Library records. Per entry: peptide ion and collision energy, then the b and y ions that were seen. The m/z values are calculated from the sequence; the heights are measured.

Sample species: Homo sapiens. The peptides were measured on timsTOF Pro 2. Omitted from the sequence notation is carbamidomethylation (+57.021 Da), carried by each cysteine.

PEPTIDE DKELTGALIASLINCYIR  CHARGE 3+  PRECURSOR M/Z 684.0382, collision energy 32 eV
486.256 19 b4
611.297 71 y4
644.325 33 b6
715.362 14 b7
725.340 38 y5
838.424 100 y6
951.508 19 y7
1038.540 15 y8
1109.577 21 y9

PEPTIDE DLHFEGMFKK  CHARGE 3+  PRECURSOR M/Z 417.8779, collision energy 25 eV
275.208 100 y2
350.158 45 b6^2+
366.177 54 b3
370.194 55 y6^2+
422.276 47 y3
512.258 34 y8^2+
513.246 30 b4
553.317 23 y4
610.338 26 y5
642.288 52 b5
699.310 36 b6
739.381 35 y6
886.449 27 y7

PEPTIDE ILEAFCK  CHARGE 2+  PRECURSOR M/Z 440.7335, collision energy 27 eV
227.175 30 b2
307.143 48 y2
454.212 100 y3
525.249 70 y4
654.292 35 y5
734.354 24 b6
767.376 30 y6

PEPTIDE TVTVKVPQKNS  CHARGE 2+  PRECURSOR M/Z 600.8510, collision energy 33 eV
302.171 26 b3
348.188 54 y3
401.239 38 b4
529.334 9 b5
573.299 100 y5
628.403 50 b6
672.367 12 y6
800.462 70 y7
853.514 40 b8
899.531 11 y8
981.609 22 b9
1000.579 25 y9

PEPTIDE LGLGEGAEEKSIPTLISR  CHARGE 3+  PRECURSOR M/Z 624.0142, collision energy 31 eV
343.713 36 y6^2+
488.319 11 y4
527.282 25 b6
536.269 33 b11^2+
589.367 15 y5
592.812 58 b12^2+
598.320 69 b7
686.420 67 y6
700.891 24 y13^2+
765.412 60 y14^2+
793.923 11 y15^2+
850.465 100 y16^2+
878.976 33 y17^2+
886.536 48 y8
1014.631 11 y9
1071.532 12 b11

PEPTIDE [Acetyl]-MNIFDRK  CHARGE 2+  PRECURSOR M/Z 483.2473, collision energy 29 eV
288.101 92 b2
418.241 20 y3
565.309 100 y4
678.393 53 y5
792.436 63 y6

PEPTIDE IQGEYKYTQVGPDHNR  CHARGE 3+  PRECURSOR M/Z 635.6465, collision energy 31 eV
242.150 31 b2
299.171 31 b3
319.654 43 y5^2+
348.165 67 y6^2+
397.699 66 y7^2+
426.221 65 y3
428.214 9 b4
492.245 11 b8^2+
541.248 34 y4
605.809 36 b10^2+
638.300 13 y5
657.831 36 y11^2+
695.322 41 y6
739.363 21 y12^2+
794.390 38 y7
832.395 100 y14^2+
896.424 39 y15^2+
1023.497 62 y9
1186.560 49 y10

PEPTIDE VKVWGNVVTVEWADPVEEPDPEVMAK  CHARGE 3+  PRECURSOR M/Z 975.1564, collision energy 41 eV
349.190 56 y3
443.721 33 y8^2+
448.259 49 y4
570.340 24 b5
606.343 58 b11^2+
670.824 100 y12^2+
674.354 54 y6
684.383 70 b6
699.382 10 b12^2+
728.337 34 y13^2+
734.901 62 b13^2+
783.451 27 b7
789.381 41 y7
792.414 28 b14^2+
840.941 47 b15^2+
882.520 21 b8
886.434 40 y8
970.951 47 y17^2+
983.567 20 b9
1015.477 51 y9
1082.636 10 b10
1144.519 44 y10
1177.565 10 y21^2+
1211.678 22 b11
1243.588 11 y11
1288.139 27 b23^2+
1299.115 50 y23^2+
1340.640 51 y12
1397.758 36 b12
1455.667 22 y13
1468.795 10 b13
1526.704 30 y14
1583.822 22 b14

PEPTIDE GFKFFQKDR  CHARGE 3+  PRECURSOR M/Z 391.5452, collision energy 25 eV
290.146 33 y2
347.188 56 y5^2+
418.241 36 y3
480.261 23 b4
484.769 10 y7^2+
546.299 66 y4
558.303 23 y8^2+
627.329 45 b5
693.368 100 y5
840.436 55 y6

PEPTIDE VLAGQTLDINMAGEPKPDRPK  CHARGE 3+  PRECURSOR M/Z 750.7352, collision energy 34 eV
213.160 27 b2
419.251 25 y7^2+
469.277 30 b5
483.772 8 y8^2+
570.325 22 b6
612.346 26 y5
613.322 12 y11^2+
670.343 28 y12^2+
683.409 13 b7
726.885 15 y13^2+
784.398 25 y14^2+
837.494 33 y7
840.941 24 y15^2+
891.464 6 y16^2+
911.520 13 b9
955.494 14 y17^2+
966.537 13 y8
984.004 57 y18^2+
1019.523 100 y19^2+
1025.563 14 b10

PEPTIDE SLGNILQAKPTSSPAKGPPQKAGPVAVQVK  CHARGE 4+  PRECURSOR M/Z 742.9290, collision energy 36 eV
258.145 26 b3
370.737 52 y7^2+
372.188 13 b4
485.272 60 b5
544.345 56 y5
598.356 70 b6
659.896 79 y13^2+
688.406 46 y14^2+
752.454 87 y15^2+
797.488 87 y8
836.499 77 y17^2+
923.531 100 y19^2+
987.044 33 b20^2+
1022.581 49 y21^2+
1022.599 14 b10
1375.806 46 y14

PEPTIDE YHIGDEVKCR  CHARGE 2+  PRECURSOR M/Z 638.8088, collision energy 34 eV
301.130 94 b2
471.235 22 b4
562.313 20 y4
691.356 100 y5
806.383 24 y6
863.404 92 y7
976.488 64 y8

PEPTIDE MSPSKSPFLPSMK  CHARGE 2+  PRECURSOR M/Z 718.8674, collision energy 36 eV
219.080 27 b2
365.185 100 y3
462.238 89 y4
575.322 75 y5
819.443 20 y7
906.475 45 y8
1034.570 44 y9
1121.602 91 y10
1218.655 60 y11